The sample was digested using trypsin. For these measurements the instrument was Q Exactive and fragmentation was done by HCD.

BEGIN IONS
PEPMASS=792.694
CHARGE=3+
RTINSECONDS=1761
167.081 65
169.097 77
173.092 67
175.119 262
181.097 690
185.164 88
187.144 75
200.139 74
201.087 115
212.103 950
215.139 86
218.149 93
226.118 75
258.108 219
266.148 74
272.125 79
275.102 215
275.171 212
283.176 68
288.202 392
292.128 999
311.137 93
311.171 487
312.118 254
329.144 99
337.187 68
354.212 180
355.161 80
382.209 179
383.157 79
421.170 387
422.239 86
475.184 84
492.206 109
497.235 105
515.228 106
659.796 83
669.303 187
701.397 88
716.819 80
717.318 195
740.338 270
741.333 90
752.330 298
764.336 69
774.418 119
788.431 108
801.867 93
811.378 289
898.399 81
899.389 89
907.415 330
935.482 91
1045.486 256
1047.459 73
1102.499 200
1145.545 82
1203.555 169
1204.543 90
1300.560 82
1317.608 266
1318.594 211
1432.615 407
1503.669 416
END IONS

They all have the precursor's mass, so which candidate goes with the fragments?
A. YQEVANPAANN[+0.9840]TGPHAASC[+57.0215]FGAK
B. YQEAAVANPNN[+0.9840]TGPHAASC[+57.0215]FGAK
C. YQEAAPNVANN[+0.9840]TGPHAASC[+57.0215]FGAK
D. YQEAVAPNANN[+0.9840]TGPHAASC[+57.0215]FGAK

Choice C, YQEAAPNVANN[+0.9840]TGPHAASC[+57.0215]FGAK.

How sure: 0.85
Also possible: YQEAAPNVAN[+0.9840]NTGPHAASC[+57.0215]FGAK (0.15)
Interpreted peaks (first sequence):
292.128  b2
212.103  int PN
311.171  int PNV
1503.669  y15
1432.615  y14
421.170  b3
907.415  y18²⁺
752.330  y15²⁺
811.378  y8
740.338  y7
1045.486  y10
258.108  int QE
275.102  b2-NH3
275.171  y3
1318.594  y13
1102.499  y11
669.303  y6
382.209  int APNV
1203.555  y12
201.087  int EA
492.206  b4
329.144  int QEA
218.149  y2
801.867  y16²⁺
311.137  int QEA-H2O
422.239  y4
475.184  b4-NH3
659.796  y13²⁺
1300.560  y13-H2O
898.399  y18-H2O²⁺
716.819  y14²⁺
272.125  int EAA
169.097  int AP
200.139  y2-H2O
173.092  int EA-CO